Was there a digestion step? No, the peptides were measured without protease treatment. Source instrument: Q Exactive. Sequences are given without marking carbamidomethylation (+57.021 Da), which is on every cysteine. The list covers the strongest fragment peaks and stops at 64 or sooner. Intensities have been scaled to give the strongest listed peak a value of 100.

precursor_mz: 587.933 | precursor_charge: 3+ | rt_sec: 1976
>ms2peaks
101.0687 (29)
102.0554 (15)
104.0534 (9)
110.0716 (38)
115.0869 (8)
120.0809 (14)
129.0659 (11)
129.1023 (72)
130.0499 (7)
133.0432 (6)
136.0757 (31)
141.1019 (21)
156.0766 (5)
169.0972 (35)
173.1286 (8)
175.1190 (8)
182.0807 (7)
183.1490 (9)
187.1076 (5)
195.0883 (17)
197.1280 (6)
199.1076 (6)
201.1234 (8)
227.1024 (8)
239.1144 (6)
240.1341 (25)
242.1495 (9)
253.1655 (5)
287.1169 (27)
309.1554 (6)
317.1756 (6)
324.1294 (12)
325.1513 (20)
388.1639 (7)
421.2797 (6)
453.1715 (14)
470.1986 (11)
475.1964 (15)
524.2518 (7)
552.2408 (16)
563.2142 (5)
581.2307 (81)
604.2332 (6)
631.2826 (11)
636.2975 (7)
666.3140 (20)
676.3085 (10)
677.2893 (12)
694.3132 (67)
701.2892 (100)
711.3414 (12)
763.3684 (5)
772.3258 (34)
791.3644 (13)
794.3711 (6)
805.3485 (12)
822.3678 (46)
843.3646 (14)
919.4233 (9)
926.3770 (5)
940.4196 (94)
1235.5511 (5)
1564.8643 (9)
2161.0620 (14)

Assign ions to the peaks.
{"immonium E": 102.0554, "immonium M": 104.0534, "immonium H": 110.0716, "int PA-CO": 141.1019, "int PA": 169.0972, "b2": 195.0883, "int PE-CO": 199.1076, "int PE": 227.1024, "int TH": 239.1144, "int PAA": 240.1341, "int QL": 242.1495, "y2": 287.1169, "b3": 324.1294, "y3": 388.1639, "b4": 453.1715, "y4": 475.1964, "int PESTH": 552.2408, "b5-H2O": 563.2142, "b5": 581.2307, "y5": 604.2332, "a6": 666.3140, "b6-H2O": 676.3085, "b6-NH3": 677.2893, "b6": 694.3132, "y6": 701.2892, "y7": 772.3258, "b7-NH3": 805.3485, "b7": 822.3678, "y8": 843.3646, "b8": 919.4233, "y9": 940.4196}

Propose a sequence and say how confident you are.
GHEEQLQPAAPESTHM
Probability: 99%
Other candidates: none found

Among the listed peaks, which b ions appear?
b2, b3, b4, b5, b6, b7 and b8.

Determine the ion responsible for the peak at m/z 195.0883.
You are looking at b2 at m/z 195.0883, which corresponds to the first 2 residues (GH), charge 1+.

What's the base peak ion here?
m/z 701.2892 corresponds to y6, i.e. the last 6 residues (PESTHM), charge 1+.